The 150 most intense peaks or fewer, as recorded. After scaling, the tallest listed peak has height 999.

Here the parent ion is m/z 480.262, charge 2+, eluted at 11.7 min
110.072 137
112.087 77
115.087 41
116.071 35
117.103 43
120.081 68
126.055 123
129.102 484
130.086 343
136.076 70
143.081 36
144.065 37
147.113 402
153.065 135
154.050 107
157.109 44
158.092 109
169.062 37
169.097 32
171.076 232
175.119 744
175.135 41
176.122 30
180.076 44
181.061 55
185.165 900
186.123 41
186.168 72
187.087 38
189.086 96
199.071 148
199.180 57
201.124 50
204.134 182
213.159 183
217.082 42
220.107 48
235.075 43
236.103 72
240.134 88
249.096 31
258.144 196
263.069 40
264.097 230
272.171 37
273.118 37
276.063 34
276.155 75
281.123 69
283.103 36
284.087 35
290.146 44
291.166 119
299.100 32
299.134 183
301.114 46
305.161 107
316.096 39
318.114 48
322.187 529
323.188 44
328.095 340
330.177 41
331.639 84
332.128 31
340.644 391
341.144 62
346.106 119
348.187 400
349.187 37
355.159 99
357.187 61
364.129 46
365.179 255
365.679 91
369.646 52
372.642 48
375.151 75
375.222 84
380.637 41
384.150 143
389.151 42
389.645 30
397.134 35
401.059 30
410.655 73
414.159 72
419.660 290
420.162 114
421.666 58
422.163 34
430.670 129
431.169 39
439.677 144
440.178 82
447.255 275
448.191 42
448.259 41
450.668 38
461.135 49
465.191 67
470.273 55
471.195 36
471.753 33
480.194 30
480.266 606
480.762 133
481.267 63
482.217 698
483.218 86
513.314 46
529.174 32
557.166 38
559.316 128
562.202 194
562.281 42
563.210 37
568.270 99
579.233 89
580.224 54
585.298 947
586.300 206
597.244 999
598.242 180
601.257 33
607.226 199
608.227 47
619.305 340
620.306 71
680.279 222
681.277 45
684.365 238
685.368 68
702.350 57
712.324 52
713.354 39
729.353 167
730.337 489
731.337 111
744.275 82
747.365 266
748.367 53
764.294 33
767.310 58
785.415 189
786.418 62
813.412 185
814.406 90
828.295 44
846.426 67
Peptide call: LVQGDVGSGK
Confidence: secure, 99%
Competing matches: -
Mods: none
Share of listed intensity explained: 30%
Backbone bonds with an ion: 9 of 9
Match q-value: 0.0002
Stretches of unproven order: none
Peaks accounted for:
185.165,a2
730.337,y8-NH3
129.102,y1-H2O
147.113,y1
348.187,y4
130.086,y1-NH3
619.305,y7
447.255,y5
747.365,y8
365.179,y8-H2O^2
785.415,a9
813.412,b9
213.159,b2
204.134,y2
729.353,y8-H2O
291.166,y3
731.337,y8-NH3 iso1
365.679,y8-H2O^2 iso1
186.168,a2 iso1
620.306,y7 iso1
846.426,y9
786.418,a9 iso1
748.367,y8 iso1
301.114,int. QGD
562.281,y6
330.177,y4-H2O
448.259,y5 iso1
186.123,y2-H2O
349.187,y4 iso1

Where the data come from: The protease here was trypsin. The mass spectrometer used was Q Exactive, with HCD as the fragmentation method.